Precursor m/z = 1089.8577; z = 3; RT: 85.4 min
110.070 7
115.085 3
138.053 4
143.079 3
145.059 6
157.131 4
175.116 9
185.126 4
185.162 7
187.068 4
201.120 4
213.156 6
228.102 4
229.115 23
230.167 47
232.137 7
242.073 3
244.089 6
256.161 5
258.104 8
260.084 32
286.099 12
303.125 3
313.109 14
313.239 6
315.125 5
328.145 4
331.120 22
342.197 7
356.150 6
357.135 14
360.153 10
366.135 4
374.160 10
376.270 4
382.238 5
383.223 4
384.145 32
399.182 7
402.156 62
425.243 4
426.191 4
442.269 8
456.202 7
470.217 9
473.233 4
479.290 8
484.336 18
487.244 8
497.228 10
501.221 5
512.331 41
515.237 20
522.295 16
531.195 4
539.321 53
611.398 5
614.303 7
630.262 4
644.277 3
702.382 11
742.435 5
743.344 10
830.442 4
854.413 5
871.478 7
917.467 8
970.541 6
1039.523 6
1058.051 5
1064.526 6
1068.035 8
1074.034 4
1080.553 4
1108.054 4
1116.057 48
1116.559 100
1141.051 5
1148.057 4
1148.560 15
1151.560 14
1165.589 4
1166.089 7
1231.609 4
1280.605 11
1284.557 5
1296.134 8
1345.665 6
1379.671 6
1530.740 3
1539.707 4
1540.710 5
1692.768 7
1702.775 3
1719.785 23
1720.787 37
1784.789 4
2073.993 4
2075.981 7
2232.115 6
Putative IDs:
1. SGDAAIVEMVPGK(tmt)PM(ox)C(cam)VESFSQYPPLGR (leaning)
2. SGDAAIVEMVP(ox)GK(tmt)PMC(cam)VESFSQYPPLGR (doubtful)
These differ only in where the modification sits.
Protein's organism: Mus musculus
Interpreted peaks for the first candidate:
mz,ion
175.116,y(1)
232.137,y(2)
442.269,y(4)
539.321,y(5)
702.382,y(6)
830.442,y(7)
917.467,y(8)
1064.526,y(9)
1151.560,y(10)
1280.605,y(11)
1379.671,y(12)
1539.707,y(13)
1148.057,y(18)²⁺
145.059,b(2)
260.084,b(3)
331.120,b(4)
402.156,b(5)
515.237,b(6)
614.303,b(7)
743.344,b(8)
425.243,y(4)-NH3
522.295,y(5)-NH3
1719.785,y(15)-CH4SO
1116.057,y(18)-CH4SO²⁺
242.073,b(3)-H2O
313.109,b(4)-H2O
384.145,b(5)-H2O
497.228,b(6)-H2O
303.125,a(4)
374.160,a(5)
487.244,a(6)
244.089,internal GDA
256.161,internal AAI
258.104,internal DAA
315.125,internal GDAA
342.197,internal IVE
360.153,internal VEM
473.233,internal IVEM
512.331,internal PGK(tmt)
611.398,internal VPGK(tmt)
230.167,whole tag
1116.559,y(18)-CH4SO²⁺ M+1
1540.710,y(13) M+1
1720.787,y(15)-CH4SO M+1

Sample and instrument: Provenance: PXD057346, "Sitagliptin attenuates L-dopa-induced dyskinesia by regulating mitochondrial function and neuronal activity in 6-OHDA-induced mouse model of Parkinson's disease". In terms of species, the sample is from Mus musculus. The sample: run type: fraction series; material: striatum; mixed conditions: vehicle + L-dopa and sitagliptin + L-dopa; fraction: fraction 03. Protein cleavage by trypsin. The instrument in this experiment was Orbitrap Exploris 240; ions were fragmented by HCD.